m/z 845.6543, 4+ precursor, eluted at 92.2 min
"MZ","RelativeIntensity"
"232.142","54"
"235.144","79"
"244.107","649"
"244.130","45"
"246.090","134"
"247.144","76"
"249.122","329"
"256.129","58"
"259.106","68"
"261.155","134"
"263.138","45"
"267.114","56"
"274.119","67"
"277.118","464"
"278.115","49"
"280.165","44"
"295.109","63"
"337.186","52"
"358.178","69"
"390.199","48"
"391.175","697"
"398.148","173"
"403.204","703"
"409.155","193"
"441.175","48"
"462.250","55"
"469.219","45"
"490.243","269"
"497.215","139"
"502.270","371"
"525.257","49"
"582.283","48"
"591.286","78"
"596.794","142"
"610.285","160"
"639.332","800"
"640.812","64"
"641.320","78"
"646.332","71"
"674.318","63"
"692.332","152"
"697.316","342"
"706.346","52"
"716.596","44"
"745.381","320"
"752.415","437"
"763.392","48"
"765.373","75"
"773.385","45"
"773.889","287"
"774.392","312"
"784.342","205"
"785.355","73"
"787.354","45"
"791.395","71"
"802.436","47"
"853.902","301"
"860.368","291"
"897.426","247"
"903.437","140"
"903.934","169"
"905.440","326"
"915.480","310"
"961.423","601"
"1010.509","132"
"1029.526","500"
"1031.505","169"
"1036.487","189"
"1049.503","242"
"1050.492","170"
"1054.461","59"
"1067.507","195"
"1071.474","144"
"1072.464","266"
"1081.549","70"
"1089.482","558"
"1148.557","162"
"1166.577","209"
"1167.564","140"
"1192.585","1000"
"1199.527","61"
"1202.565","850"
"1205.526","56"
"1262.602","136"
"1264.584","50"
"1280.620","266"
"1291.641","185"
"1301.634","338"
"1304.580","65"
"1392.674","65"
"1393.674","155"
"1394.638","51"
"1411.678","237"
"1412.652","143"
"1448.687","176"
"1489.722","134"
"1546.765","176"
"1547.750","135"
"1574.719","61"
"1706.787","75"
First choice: EFVPIHENTVNMYVC[Carbamidomethyl]GPTVYNYIHVGNGR (99%)
Modified residues: carbamidomethylation on C15; Molecular formula: C151H223N41O44S2; Theoretical neutral mass: 3378.5914 Da; Intensity explained: 55%; Cleavages seen: 19 of 28; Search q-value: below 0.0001; Measured neutral mass: 3378.588 Da; Order taken from the database: E1-F2, V3-E7, N8-T9, P17-T18, G26-N27, G28-R29
Labelled peaks: y10 1192.585, y6 639.332, y4 403.204, y9 1029.526, b2 277.118, y7 752.415, y5 502.270, a2 249.122, y13²⁺ 745.381, y14²⁺ 13C 774.392, y8 915.480, y15²⁺ 853.902, y14²⁺ 773.889, b11 1280.620, b9-H2O 1049.503, b12 1411.678, b10 1166.577, b9 1067.507, internal NMY 409.155, y11 1291.641, y14 1546.765, y18²⁺ 1050.492, y16²⁺ 13C 903.934, b10-H2O 1148.557, b12-H2O 1393.674, internal PIHENT 692.332, y10²⁺ 596.794, y16²⁺ 903.437, b11-H2O 1262.602, internal NM 246.090, internal YV-CO 235.144, b11²⁺ 13C 641.320, internal PIHEN 591.286, internal FV 247.144, y15 1706.787, y14-NH3²⁺ 765.373, y11²⁺ 646.332, b3-H2O 358.178, b2-H2O 259.106, b11²⁺ 640.812, internal MY 295.109, b13 1574.719, internal GPT 256.129, internal MY-CO 267.114, y2 232.142, b12²⁺ 706.346, b12-NH3 1394.638, y22²⁺ 1264.584, b9-H2O²⁺ 525.257, internal YN 278.115, internal YNY 441.175, internal YV 263.138

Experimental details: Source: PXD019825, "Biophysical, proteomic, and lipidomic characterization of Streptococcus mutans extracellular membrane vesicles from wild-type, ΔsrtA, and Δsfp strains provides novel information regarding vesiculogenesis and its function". The sample under study is from Streptococcus mutans serotype C. Conditions of this sample: material: cytoplasmic membrane; medium: Terleckyj defined medium; genotype: srtA deletion. Protein cleavage by trypsin. Instrument: Q Exactive HF.